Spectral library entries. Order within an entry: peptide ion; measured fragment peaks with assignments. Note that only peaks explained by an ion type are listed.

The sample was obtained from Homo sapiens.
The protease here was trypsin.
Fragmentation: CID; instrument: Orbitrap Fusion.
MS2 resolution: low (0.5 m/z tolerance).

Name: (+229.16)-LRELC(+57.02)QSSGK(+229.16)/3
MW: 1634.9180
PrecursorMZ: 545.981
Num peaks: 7
343.31 17 b1
376.26 59 y1
433.32 42 y2
515.75 100 b6++
520.35 52 y3
521.53 23 y3 M+1
607.33 43 y4
Estimated confidence: confident, 99%

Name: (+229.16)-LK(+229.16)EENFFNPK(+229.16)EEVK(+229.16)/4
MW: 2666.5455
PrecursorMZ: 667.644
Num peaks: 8
537.25 45 b5++
594.78 100 y6++
610.84 48 b6++
732.13 67 b8-H2O++ or b12+++
733.48 22 y4
734.49 7 y4 M+1
741.32 97 b8++
984.87 11 y12++
Estimated confidence: confident, 99%

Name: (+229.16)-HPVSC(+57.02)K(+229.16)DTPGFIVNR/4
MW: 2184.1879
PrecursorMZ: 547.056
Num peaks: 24
282.50 16 b3++
325.93 4 b4++
367.45 31 b1
388.40 19 y3
402.11 82 y7++
428.51 62 b7+++
462.18 78 b8+++
494.58 17 b9+++
501.40 20 y4
513.62 23 b10+++
584.46 4 b6++
600.40 15 b12+++
607.44 36 y14+++
642.14 18 b7++
648.35 9 y5
649.39 4 y5 M+1
683.63 18 b8-H2O++
692.76 100 b8++
705.35 16 y6
706.34 6 y6 M+1
769.40 16 b10++
802.35 47 y7
812.31 65 y12++
843.18 13 b11++
Estimated confidence: confident, 99%